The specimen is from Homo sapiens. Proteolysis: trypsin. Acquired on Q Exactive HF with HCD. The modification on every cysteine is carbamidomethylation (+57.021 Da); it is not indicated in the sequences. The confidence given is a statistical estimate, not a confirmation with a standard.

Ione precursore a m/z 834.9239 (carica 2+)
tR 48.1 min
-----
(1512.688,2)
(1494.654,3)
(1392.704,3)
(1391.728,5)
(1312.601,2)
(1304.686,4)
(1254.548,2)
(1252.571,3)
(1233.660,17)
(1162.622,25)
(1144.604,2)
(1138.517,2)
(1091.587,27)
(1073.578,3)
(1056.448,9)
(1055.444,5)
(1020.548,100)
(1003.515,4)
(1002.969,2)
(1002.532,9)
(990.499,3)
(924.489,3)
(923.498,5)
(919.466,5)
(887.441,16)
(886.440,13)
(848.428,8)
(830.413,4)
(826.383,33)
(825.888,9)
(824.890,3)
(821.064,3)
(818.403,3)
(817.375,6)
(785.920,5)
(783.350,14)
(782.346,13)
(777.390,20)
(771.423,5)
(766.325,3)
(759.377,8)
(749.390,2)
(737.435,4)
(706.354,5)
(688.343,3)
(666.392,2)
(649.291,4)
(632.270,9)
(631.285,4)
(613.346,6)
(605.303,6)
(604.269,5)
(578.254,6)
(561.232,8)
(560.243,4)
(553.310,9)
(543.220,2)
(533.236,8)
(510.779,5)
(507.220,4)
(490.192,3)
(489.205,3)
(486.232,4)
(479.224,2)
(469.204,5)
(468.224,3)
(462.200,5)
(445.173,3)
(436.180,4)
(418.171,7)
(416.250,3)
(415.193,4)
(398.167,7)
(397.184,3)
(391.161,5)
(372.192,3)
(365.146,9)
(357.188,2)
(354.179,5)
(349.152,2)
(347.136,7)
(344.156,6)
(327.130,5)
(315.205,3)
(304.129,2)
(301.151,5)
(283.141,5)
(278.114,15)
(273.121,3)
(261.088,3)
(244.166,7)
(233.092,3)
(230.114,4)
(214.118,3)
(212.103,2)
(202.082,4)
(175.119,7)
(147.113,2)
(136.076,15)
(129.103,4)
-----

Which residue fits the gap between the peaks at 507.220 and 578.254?
Gap of 71.034 observed, consistent with residue mass 71.037 for alanine (A).

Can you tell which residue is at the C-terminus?
Lysine, K.

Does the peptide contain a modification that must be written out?
Nope.

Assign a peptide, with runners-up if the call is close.
1. YNSAAAAPGEALHTAPK (0.99)

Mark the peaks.
  129.103 y1-H2O
  136.076 Y immonium
  147.113 y1
  202.082 NS internal
  212.103 SAA-H2O internal
  214.118 AAA internal
  230.114 SAA internal
  244.166 y2
  261.088 b2-NH3
  273.121 NSA internal
  278.114 b2
  301.151 SAAA internal
  315.205 y3
  344.156 NSAA internal
  347.136 b3-H2O
  365.146 b3
  416.250 y4
  418.171 b4-H2O
  436.180 b4
  479.224 a5
  489.205 b5-H2O
  490.192 b5-NH3
  507.220 b5
  510.779 y10^2
  553.310 y5
  560.243 b6-H2O
  561.232 b6-NH3
  578.254 b6
  605.303 PGEALH internal
  631.285 b7-H2O
  632.270 b7-NH3
  649.291 b7
  666.392 y6
  737.435 y7
  923.498 y9
  1002.532 y10-H2O
  1003.515 y10-NH3
  1020.548 y10
  1073.578 y11-H2O
  1091.587 y11
  1144.604 y12-H2O
  1162.622 y12
  1233.660 y13
  1304.686 y14
  1391.728 y15